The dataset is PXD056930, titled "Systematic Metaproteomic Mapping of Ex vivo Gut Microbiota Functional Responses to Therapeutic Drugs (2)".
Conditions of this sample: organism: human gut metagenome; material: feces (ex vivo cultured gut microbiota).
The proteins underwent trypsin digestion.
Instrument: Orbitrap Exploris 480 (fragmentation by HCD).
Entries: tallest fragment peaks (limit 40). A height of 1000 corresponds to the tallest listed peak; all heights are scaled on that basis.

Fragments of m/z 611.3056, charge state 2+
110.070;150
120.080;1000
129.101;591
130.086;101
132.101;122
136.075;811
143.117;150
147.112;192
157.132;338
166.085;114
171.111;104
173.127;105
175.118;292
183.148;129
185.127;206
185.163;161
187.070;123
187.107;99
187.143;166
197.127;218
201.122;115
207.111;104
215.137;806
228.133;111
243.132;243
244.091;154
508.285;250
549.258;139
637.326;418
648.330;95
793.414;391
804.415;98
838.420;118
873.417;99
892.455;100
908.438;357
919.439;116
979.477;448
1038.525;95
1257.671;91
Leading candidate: ELADGVEGYLR
Match confidence: confident, 99%
Calculated monoisotopic mass: 1220.6037 Da
Mass error: -5.8 ppm
Explained intensity: 51%
Bonds covered: 6 of 10
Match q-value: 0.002
Annotated peaks: 175.118: y1, 508.285: y4, 637.326: y5, 793.414: y7, 908.438: y8, 979.477: y9, 243.132: b2, 215.137: a2, 157.132: internal LA-CO, 185.127: internal LA, 187.070: internal AD, 244.091: internal ADG, 136.075: imm. Y